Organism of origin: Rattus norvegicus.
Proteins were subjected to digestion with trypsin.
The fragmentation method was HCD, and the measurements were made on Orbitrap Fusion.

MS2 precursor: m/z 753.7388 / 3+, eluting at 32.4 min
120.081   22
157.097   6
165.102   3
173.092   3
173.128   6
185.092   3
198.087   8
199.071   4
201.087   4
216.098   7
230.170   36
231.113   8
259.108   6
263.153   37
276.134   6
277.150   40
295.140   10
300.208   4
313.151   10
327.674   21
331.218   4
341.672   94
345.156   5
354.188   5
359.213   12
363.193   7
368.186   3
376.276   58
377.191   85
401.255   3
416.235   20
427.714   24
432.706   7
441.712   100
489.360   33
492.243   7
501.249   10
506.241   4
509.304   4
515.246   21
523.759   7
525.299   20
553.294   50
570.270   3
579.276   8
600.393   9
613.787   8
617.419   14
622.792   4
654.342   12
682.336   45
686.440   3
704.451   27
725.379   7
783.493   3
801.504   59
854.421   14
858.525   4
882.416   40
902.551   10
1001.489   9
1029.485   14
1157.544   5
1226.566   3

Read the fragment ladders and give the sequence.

The neutral mass calculated from the precursor m/z 753.7388 and charge 3+ is 2258.195 Da.

Starting from water plus a proton (19.018), the y series reads from the C-terminus:
y1 376.276: +357.258 = K(+229.16)
y2 489.360: +113.084 = L/I
y3 617.419: +128.059 = Q
y4 704.451: +87.032 = S
y5 801.504: +97.053 = P
y6 902.551: +101.047 = T
Last y ion to whole peptide (MH+): 1356.65 = a gap that this step does not resolve

From the N-terminus, the b series, with one proton (1.007) as its origin:
b1 359.213: +358.206 = E with the terminal +229.16
b2 416.235: +57.022 = G
b3 553.294: +137.059 = H
b4 682.336: +129.042 = E
b6 882.416: +200.080 = tentatively A + E, order unknown
b7 1029.485: +147.069 = F
b8 1157.544: +128.059 = Q

b 1157.544 plus y 902.551 differs from the neutral mass plus two protons by 200.11 = tentatively L/I + S, or T + V, order unknown

So far the sequence reads (tmt)-EGHE<200.080>FQ<200.11>TPSQLK(tmt), with masses in place of the unread parts. L = Leu or Ile.

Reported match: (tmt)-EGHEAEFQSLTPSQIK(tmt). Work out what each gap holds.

200.080: AE, 200.080 by calculation
200.11: SL, 200.116 by calculation
Peptide mass: 2258.195 Da (calculated).

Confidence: firm, 99%
Ions assigned: 120.08 -> imm(F), 157.10 -> int(PS-CO), 173.09 -> int(EA-CO), 185.09 -> int(PS), 198.09 -> int(QS-H2O), 201.09 -> int(EA), 216.10 -> int(QS), 230.17 -> intact tag, 276.13 -> int(FQ), 277.15 -> b3++, 295.14 -> int(PSQ-H2O), 313.15 -> int(PSQ), 331.22 -> a1+, 341.67 -> b4++, 359.21 -> b1+, 368.19 -> b5-H2O++, 376.28 -> y1+, 377.19 -> b5++, 401.26 -> y5++, 416.24 -> b2+, 432.71 -> b6-H2O++, 441.71 -> b6++, 489.36 -> y2+, 506.24 -> b7-H2O++, 515.25 -> b7++, 525.30 -> a3+, 553.29 -> b3+, 570.27 -> b8-H2O++, 579.28 -> b8++, 600.39 -> y3-NH3+, 613.79 -> b9-H2O++, 617.42 -> y3+, 622.79 -> b9++, 654.34 -> a4+, 682.34 -> b4+, 686.44 -> y4-H2O+, 704.45 -> y4+, 783.49 -> y5-H2O+, 801.50 -> y5+, 854.42 -> a6+, 882.42 -> b6+, 902.55 -> y6+, 1001.49 -> a7+, 1029.49 -> b7+, 1157.54 -> b8+, 1226.57 -> b9-H2O+